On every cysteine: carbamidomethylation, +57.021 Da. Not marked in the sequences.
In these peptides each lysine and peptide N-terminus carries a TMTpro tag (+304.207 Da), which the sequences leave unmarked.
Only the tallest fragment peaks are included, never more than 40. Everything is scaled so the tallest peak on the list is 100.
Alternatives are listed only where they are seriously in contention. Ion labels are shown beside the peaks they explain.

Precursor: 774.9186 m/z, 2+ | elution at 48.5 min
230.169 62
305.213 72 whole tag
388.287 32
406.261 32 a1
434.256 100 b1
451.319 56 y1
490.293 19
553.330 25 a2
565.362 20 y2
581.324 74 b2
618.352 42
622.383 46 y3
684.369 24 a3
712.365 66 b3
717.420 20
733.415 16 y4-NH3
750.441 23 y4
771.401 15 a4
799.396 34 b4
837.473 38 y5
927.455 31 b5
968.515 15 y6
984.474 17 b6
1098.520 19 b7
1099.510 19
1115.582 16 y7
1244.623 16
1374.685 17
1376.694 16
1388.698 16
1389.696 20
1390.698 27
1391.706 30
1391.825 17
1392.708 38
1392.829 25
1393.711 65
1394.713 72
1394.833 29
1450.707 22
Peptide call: EFMSQGNK 0.99
Chemical formula: C55[13C]14H111N13[15N]4O20S; Mass error: -2.4 ppm; Matched intensity: 55%; Backbone bonds with an ion: 7 of 7; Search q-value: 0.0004; From protein: Complement C1r subcomponent (C1R, P00736); Protein positions: 104-111

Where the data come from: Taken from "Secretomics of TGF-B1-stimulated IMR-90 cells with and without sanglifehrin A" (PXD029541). Source species: Homo sapiens. Recorded for this sample: strain: IMR-90; material: lung fibroblast culture supernatant (secretome); method: TMT multiplexed, Orbitrap Fusion Lumos; extract: tryptic peptides. Proteins were digested with trypsin.